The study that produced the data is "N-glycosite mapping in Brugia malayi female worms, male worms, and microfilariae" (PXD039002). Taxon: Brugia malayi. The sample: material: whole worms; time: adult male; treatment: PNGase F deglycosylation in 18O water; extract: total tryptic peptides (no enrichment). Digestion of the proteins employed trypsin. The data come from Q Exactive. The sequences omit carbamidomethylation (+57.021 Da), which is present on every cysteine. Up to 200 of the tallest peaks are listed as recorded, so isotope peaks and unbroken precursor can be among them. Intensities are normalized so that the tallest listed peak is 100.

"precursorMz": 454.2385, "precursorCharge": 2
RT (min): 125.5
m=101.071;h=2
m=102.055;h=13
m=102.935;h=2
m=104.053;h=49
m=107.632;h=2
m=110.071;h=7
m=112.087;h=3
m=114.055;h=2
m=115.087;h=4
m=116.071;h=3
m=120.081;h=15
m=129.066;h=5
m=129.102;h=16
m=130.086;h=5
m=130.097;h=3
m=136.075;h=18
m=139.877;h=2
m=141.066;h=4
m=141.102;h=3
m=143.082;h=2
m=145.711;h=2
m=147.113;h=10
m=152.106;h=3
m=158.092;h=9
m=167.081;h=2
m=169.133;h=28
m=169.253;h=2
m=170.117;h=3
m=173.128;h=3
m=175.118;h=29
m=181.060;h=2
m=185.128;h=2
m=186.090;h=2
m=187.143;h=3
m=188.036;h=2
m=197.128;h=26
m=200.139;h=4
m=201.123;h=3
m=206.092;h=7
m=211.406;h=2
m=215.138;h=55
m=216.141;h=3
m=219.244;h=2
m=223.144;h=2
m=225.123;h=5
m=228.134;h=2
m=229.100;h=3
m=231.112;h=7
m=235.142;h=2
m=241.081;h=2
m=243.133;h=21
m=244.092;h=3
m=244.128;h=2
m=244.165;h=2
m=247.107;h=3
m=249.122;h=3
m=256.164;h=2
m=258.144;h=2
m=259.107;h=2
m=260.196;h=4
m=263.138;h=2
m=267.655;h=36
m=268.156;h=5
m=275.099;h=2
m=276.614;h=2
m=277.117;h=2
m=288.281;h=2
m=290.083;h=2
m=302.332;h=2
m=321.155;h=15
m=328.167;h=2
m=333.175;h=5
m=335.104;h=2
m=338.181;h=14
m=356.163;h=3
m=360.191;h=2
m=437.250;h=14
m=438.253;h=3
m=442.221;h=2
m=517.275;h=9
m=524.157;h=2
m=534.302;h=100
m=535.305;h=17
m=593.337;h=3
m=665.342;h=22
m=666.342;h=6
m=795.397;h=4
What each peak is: 175.118 = y1 +R | 338.181 = y2 +Y | 437.250 = y3 +V | 534.302 = y4 +P | 267.655 = y4²⁺ | 665.342 = y5 +M | 333.175 = y5²⁺ | 243.133 = b2 +EL | 158.092 = y1-NH3 | 321.155 = y2-NH3 | 517.275 = y4-NH3 | 225.123 = b2-H2O | 356.163 = b3-H2O | 102.055 = a1 | 215.138 = a2 | 169.133 = int. PV-CO | 197.128 = int. PV | 229.100 = int. MP | 235.142 = int. VY-CO | 263.138 = int. VY | 328.167 = int. MPV | 360.191 = int. PVY | 104.053 = imm M | 112.087 = imm R-NH3 | 136.075 = imm Y | 216.141 = a2+i | 268.156 = y4²⁺+i | 438.253 = y3+i | 535.305 = y4+i | 666.342 = y5+i
Leading candidate: ELMPVYR
Chance of being right: 99%
Mods: none; Monoisotopic mass: 906.4633 Da; Precursor error: -1.0 ppm; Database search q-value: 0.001; Species: Brugia malayi; Observed mass: 906.462 Da; Order not shown by the fragments: E1-L2